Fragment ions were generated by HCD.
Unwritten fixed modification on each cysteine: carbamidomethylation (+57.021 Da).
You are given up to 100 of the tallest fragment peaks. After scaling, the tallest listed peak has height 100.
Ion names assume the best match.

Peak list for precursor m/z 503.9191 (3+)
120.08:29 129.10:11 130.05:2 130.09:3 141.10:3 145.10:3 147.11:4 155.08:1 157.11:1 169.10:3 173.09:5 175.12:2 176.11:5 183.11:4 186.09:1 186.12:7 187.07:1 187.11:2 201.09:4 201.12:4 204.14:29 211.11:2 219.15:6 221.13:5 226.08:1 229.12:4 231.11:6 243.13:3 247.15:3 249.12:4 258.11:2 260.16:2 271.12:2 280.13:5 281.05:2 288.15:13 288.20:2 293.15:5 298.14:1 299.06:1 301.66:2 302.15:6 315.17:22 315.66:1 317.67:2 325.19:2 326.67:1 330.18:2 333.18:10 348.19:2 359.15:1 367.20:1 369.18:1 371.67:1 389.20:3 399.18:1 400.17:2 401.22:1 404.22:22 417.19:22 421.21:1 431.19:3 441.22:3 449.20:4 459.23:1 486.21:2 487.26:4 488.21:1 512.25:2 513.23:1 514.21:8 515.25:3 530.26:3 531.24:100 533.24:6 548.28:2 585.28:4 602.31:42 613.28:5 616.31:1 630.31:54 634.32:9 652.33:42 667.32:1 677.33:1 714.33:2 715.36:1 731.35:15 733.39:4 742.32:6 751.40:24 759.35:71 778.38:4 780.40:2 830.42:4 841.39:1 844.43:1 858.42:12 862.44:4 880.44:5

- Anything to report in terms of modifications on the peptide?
  No, none.

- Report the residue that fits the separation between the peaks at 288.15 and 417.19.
  The separation is 129.04, consistent with glutamate (E) at residue mass 129.04.

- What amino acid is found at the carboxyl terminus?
  K, that is, lysine.

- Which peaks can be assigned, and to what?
  147.11	y(1) +K
204.14	y(2) +G
333.18	y(3) +E
404.22	y(4) +A
652.33	y(6) +FT
326.67	y(6)^2+
751.40	y(7) +V
880.44	y(8) +E
677.33	y(12)^2+
288.15	b(2) +RM
417.19	b(3) +E
531.24	b(4) +N
630.31	b(5) +V
315.66	b(5)^2+
759.35	b(6) +E
858.42	b(7) +V
129.10	y(1)-H2O
130.09	y(1)-NH3
186.12	y(2)-H2O
187.11	y(2)-NH3
315.17	y(3)-H2O
487.26	y(5)-H2O
634.32	y(6)-H2O
317.67	y(6)-H2O^2+
733.39	y(7)-H2O
367.20	y(7)-H2O^2+
862.44	y(8)-H2O
271.12	b(2)-NH3
399.18	b(3)-H2O
400.17	b(3)-NH3
513.23	b(4)-H2O
514.21	b(4)-NH3
613.28	b(5)-NH3
742.32	b(6)-NH3
371.67	b(6)-NH3^2+
841.39	b(7)-NH3
260.16	a(2)
389.20	a(3)
602.31	a(5)
731.35	a(6)
830.42	a(7)
145.10	internal-TA-CO
155.08	internal-TA-H2O
173.09	internal-TA
187.07	internal-EG
201.09	internal-AE
201.12	internal-VE-CO
211.11	internal-VE-H2O
219.15	internal-VF-CO
221.13	internal-FT-CO
229.12	internal-VE
231.11	internal-FT-H2O
247.15	internal-VF
249.12	internal-FT
258.11	internal-AEG
330.18	internal-VFT-H2O
348.19	internal-VFT
449.20	internal-FTAE
120.08	imm F

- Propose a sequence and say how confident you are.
  RMENVEVFTAEGK (99%)

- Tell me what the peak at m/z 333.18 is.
  The ion y(3) gives the peak at m/z 333.18; it corresponds to the last 3 residues (EGK), charge 1+.

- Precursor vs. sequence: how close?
  Calculated m/z 503.9171 implies an error of +4.1 ppm.

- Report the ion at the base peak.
  m/z: 531.24 | Ion: b(4) | Description: the first 4 residues (RMEN), charge 1+

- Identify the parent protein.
  Histone-lysine N-methyltransferase SMYD1 (SMYD1, Q8NB12), residues 5 to 17.